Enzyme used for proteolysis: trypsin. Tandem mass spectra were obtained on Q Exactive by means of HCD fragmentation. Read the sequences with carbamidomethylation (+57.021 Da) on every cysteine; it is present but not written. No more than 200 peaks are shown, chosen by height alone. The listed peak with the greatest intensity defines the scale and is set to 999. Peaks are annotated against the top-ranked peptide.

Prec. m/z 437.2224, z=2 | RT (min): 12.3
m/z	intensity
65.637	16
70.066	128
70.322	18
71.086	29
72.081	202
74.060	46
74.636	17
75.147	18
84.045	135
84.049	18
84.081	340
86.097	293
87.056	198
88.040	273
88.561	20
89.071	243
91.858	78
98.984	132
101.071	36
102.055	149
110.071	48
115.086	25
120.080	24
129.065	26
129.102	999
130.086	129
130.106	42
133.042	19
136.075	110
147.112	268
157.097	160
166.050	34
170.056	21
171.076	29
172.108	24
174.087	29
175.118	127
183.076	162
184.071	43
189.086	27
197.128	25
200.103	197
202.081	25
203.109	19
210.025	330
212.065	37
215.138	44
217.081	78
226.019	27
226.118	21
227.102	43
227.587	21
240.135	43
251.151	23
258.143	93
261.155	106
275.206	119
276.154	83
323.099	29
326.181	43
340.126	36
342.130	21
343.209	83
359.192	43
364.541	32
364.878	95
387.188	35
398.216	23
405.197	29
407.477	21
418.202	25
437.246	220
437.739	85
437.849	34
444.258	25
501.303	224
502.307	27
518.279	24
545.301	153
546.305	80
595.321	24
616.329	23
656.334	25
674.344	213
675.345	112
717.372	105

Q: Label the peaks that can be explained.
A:
674.344,y(6)
200.103,b(2)
183.076,b(2)-NH3
545.301,y(5)
102.055,imm(E)
84.045,imm(E-H2O)
70.066,imm(P)
175.118,y(1)
675.345,y(6) isotope
343.209,y(3)
546.305,y(5) isotope
74.060,imm(T)
326.181,y(3)-NH3
101.071,imm(Q)
656.334,y(6)-H2O
444.258,y(4)
172.108,a(2)

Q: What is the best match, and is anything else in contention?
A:
1. AQETTPAR (high)